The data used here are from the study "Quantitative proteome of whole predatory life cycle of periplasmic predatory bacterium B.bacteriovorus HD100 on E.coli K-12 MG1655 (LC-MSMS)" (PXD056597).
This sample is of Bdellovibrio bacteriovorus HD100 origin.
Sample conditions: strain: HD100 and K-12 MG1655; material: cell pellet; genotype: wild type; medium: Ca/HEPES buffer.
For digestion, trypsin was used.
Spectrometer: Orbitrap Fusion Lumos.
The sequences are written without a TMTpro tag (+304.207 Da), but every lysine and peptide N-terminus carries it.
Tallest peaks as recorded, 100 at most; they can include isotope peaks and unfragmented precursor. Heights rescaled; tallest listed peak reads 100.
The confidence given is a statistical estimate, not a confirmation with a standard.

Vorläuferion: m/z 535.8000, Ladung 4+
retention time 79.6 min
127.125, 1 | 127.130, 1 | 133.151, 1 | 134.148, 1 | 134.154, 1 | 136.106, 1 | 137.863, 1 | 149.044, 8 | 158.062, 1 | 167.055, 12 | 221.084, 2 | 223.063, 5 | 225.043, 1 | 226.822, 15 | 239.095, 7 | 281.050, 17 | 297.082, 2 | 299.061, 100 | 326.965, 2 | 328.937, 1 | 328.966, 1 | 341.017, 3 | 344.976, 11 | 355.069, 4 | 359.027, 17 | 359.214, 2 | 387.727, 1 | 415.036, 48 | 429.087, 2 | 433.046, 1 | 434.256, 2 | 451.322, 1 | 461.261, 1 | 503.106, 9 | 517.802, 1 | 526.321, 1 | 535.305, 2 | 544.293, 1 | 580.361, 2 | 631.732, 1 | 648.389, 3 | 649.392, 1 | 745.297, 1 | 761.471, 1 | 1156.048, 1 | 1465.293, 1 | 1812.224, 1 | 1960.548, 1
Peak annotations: y1+ +K at 451.322 | y2+ +E at 580.361 | y3++ +H at 359.214 | y4++ +G at 387.727 | y5++ +F at 461.261 | y6++ +L at 517.802 | b1+ +E at 434.256 | b3+ +TL at 648.389 | b4+ +L at 761.471 | reporter ion at 127.125 | reporter ion at 127.130 | reporter ion at 133.151 | reporter ion at 134.148 | reporter ion at 134.154 | b3+ iso1 at 649.392
Likeliest peptide: ETLLESELFGHEK, probability 90%
PTMs: only the fixed ones
Chemical formula: C84[13C]14H156N18[15N]4O30
Monoisotopic mass: 2139.1709 Da
Backbone bonds with an ion: 9 of 12
Order not fixed by the main ion series: T2-L3, E5-E7